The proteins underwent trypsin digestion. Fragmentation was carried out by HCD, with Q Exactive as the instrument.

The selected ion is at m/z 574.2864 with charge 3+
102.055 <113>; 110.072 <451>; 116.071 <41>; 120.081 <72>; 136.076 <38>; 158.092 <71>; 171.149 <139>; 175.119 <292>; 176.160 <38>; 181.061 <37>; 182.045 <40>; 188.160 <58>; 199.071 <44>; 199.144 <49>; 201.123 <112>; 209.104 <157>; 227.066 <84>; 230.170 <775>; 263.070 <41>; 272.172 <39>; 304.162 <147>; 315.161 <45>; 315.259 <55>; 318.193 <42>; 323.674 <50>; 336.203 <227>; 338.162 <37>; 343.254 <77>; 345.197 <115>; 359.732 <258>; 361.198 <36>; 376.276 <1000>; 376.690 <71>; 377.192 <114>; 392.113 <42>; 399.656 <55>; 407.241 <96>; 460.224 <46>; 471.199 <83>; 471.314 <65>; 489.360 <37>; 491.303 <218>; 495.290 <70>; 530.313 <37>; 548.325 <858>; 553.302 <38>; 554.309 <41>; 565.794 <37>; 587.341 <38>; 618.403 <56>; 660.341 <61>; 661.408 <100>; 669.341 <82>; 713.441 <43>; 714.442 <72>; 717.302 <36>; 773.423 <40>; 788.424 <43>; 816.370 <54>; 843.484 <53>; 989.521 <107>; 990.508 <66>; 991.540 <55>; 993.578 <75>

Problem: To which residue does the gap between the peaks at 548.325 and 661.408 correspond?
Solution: The gap comes to 113.083. The residue that fits is leucine or isoleucine (L/I), residue mass 113.084.

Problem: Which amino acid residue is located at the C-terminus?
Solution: Lysine, i.e. K.

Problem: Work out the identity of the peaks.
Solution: Imm-E (102.055), Imm-H (110.072), Imm-F (120.081), a2 (171.149), b2 (199.144), int(HA) (209.104), intact tag (230.170), int(DM[Oxidation]) (263.070), b3-H2O (318.193), b3 (336.203), y1 (376.276), int(DM[Oxidation]E) (392.113), b4 (407.241), int(HAFD) (471.199), y2 (491.303), y3-H2O (530.313), y3 (548.325), b5 (554.309), y4 (661.408), b6 (669.341), b7 (816.370)

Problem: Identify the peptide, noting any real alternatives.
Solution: VVHAFDM[Oxidation]EDLGDK[TMT6plex]
Match confidence: 99%

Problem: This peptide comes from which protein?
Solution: CDGSH iron-sulfur domain-containing protein 1 (Cisd1, Q91WS0), residues 56 to 68.

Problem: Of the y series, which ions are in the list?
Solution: y1, y2, y3 and y4.

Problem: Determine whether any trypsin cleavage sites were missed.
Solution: Count: 0.